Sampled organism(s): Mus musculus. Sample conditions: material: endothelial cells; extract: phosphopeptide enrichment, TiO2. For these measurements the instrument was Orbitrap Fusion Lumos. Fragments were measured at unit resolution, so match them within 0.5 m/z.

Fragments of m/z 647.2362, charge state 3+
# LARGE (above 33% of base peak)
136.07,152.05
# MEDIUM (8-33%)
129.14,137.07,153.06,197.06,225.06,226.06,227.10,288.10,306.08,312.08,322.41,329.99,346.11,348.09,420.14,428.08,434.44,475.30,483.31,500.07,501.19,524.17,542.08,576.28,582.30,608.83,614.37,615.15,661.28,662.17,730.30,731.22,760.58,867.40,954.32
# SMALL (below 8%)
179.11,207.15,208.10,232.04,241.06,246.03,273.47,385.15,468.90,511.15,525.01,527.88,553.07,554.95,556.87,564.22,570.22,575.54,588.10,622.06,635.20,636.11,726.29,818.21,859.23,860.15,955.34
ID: HSSHDMLS[Phospho]HS[Phospho]WEGNR - 85%; else HSS[Phospho]HDMLSHS[Phospho]WEGNR - 10%
Formula: C73H108N26O31P2S; Calculated mass: 1938.6870 Da; Mass error: -0.1 ppm; Share of listed intensity explained: 21%; Bonds covered: 8 of 14; From protein: Tight junction protein 2 (Tjp2, Q9Z0U1)
Peaks accounted for (first sequence): 197.06 -> a2, 207.15 -> b2-H2O, 225.06 -> b2, 312.08 -> b3, 346.11 -> y3, 348.09 -> b6++, 434.44 -> y7-H3PO4++, 475.30 -> y4, 483.31 -> y7++, 564.22 -> b5, 661.28 -> y5, 730.30 -> y6-H3PO4, 867.40 -> y7-H3PO4